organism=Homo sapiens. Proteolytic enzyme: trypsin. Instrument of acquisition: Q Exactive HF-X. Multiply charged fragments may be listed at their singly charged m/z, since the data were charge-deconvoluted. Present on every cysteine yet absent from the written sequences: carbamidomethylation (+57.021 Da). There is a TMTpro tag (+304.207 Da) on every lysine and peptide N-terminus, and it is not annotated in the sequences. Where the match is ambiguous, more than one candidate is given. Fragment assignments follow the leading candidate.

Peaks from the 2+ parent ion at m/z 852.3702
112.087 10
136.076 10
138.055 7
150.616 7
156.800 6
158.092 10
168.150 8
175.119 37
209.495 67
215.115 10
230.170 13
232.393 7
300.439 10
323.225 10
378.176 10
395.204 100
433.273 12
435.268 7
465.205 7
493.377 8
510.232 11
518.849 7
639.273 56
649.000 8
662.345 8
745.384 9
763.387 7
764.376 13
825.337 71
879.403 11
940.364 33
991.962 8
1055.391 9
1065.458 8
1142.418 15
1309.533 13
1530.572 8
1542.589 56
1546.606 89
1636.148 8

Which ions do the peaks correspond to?
112.09,immonium R-NH3
136.08,immonium Y
158.09,y1-NH3+
175.12,y1+
215.12,y2-NH3+
378.18,y3-NH3+
395.20,y3+
433.27,b1+
510.23,y4+
639.27,y5+
764.38,b4+
825.34,y7+
879.40,b5+
940.36,y8+
1055.39,y9+
1065.46,b7+
1142.42,y10+
1309.53,b9+

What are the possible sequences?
{"QESDDADEDYGR": "99%"}

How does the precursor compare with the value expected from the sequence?
Using the theoretical m/z of 852.3694, one obtains an error of +0.9 ppm.

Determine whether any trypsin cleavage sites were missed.
No missed cleavages.

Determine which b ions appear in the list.
b1, b4, b5, b7 and b9.

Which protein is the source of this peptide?
Nuclear ubiquitous casein and cyclin-dependent kinase substrate 1 (NUCKS1, Q9H1E3), residues 17 to 28.